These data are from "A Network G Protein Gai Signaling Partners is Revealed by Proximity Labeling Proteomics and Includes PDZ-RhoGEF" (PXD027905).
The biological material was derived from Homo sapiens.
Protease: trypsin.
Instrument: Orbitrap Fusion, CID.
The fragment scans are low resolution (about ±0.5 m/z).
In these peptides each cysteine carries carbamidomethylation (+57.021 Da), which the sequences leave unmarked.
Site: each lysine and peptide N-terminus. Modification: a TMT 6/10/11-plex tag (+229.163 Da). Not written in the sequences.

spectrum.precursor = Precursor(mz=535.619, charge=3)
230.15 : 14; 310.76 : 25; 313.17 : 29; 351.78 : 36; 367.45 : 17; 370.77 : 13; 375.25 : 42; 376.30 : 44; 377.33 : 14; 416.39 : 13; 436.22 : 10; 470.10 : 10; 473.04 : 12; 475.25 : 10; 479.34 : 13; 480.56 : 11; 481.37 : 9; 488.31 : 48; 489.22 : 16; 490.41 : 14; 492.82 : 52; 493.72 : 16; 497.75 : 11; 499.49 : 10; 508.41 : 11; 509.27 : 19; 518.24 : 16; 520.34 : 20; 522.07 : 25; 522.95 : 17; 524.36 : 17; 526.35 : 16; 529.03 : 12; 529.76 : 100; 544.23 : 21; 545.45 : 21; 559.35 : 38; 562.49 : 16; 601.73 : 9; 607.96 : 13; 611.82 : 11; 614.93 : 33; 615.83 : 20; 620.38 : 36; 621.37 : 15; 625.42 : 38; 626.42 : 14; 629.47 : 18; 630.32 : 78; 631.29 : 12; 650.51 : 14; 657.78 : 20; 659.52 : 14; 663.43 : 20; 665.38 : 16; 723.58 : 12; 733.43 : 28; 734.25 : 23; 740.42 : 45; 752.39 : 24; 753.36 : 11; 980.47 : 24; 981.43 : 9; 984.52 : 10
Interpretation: FCAGSIDHISIR, 0.99
Theoretical neutral mass: 1603.8344 Da; Cleavages seen: 9 of 11; Organism: Homo sapiens; Neutral mass: 1603.835 Da; Stretches of unproven order: C2-A3, I11-R12
Peak identities:
- 313.17: y5 2+
- 370.77: y6 2+
- 375.25: y3
- 488.31: y4
- 489.22: y4 isotope
- 499.49: y9 2+
- 509.27: a2
- 529.76: precursor-H2O 3+
- 559.35: b8 2+
- 614.93: y11 2+
- 625.42: y5
- 626.42: y5 isotope
- 650.51: b10-H2O 2+
- 659.52: b10 2+
- 665.38: b4
- 740.42: y6
- 752.39: b5
- 753.36: b5 isotope
- 980.47: b7
- 981.43: b7 isotope